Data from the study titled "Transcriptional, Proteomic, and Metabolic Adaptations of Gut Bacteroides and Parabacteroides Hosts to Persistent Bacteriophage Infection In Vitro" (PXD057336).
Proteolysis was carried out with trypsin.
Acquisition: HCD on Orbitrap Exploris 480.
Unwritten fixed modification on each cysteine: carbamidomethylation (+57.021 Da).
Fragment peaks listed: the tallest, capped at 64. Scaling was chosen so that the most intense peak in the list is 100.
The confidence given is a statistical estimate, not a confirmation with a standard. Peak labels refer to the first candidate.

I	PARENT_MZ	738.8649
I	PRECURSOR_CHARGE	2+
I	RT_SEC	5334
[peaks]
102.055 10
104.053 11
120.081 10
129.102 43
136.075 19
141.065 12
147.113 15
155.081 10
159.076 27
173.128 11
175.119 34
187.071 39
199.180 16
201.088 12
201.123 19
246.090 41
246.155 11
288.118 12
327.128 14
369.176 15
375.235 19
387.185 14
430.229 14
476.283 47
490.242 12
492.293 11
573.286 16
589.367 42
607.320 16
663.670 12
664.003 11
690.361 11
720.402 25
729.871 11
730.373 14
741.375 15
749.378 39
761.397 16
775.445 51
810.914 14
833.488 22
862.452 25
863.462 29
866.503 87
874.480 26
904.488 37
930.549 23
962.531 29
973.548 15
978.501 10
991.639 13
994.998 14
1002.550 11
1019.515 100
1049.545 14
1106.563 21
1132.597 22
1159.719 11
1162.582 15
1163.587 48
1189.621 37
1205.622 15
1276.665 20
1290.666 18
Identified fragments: 175.12 [y1 +R], 375.24 [y3 +TV], 476.28 [y4 +T], 589.37 [y5 +L], 775.45 [y6 +W], 904.49 [y7 +E], 1019.52 [y8 +D], 1132.60 [y9 +L], 1189.62 [y10 +G], 1290.67 [y11 +T], 187.07 [b2 +GE], 288.12 [b3 +T], 327.13 [b4-18], 159.08 [a2], 729.87 [prec-18^2], 387.19 [internal TGLD], 102.06 [E immonium], 730.37 [prec-18^2 isotope]
Ranked matches:
#1 GETGLDEWLTTVR - fairly high, 90%
Elemental formula: C64H101N17O23 | Calculated monoisotopic mass: 1475.7256 Da | Matched intensity: 38%
Probably mixed in: EAANQELLDFVAR/2 at m/z 738.37, with 201.09 [b2], 246.16 [y2], 492.29 [y4], 607.32 [y5], 720.40 [y6], 833.49 [y7], 962.53 [y8]